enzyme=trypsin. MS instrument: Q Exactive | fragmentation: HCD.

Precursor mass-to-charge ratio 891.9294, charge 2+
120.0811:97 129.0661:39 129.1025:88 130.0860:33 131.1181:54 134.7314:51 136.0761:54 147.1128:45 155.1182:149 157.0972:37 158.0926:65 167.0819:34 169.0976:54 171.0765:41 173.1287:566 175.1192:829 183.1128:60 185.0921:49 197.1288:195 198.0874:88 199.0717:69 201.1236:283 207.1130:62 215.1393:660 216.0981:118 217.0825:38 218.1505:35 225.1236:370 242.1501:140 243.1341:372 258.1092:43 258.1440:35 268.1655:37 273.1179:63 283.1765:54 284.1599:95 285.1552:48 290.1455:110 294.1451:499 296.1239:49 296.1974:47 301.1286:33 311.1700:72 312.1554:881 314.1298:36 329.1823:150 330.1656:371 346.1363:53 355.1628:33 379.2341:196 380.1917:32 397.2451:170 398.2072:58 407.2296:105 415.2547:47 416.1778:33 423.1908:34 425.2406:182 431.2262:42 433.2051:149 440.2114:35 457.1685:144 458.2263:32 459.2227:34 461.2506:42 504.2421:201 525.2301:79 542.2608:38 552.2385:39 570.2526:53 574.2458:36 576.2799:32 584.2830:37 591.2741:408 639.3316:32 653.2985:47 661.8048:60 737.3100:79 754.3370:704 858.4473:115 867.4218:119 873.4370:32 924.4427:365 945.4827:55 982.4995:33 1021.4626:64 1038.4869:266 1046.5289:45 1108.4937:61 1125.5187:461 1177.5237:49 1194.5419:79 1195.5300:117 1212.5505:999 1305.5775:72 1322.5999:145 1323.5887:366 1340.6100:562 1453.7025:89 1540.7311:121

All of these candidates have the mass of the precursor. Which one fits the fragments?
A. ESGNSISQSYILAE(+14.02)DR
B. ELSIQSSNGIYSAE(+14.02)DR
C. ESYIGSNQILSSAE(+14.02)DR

The answer is ELSIQSSNGIYSAE(+14.02)DR, option B.

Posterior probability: 90%
Fragment annotation: 136.0761 -> immonium Y, 158.0926 -> y1-NH3, 173.1287 -> int(LS-CO), 175.1192 -> y1, 183.1128 -> int(LS-H2O), 198.0874 -> int(QS-H2O), 201.1236 -> int(LS), 215.1393 -> a2, 216.0981 -> int(QS), 225.1236 -> b2-H2O, 242.1501 -> int(IQ), 243.1341 -> b2, 273.1179 -> y2-NH3, 285.1552 -> int(NGI), 290.1455 -> y2, 311.1700 -> int(SIQ-H2O), 312.1554 -> b3-H2O, 329.1823 -> int(SIQ), 330.1656 -> b3, 346.1363 -> int(SSNG), 416.1778 -> y3-NH3, 425.2406 -> b4-H2O, 433.2051 -> y3, 504.2421 -> y4, 574.2458 -> y5-NH3, 591.2741 -> y5, 661.8048 -> y12-H2O²⁺, 737.3100 -> y6-NH3, 754.3370 -> y6, 867.4218 -> y7, 924.4427 -> y8, 1021.4626 -> y9-NH3, 1038.4869 -> y9, 1108.4937 -> y10-NH3, 1125.5187 -> y10, 1194.5419 -> y11-H2O, 1195.5300 -> y11-NH3, 1212.5505 -> y11, 1322.5999 -> y12-H2O, 1323.5887 -> y12-NH3, 1340.6100 -> y12, 1453.7025 -> y13, 1540.7311 -> y14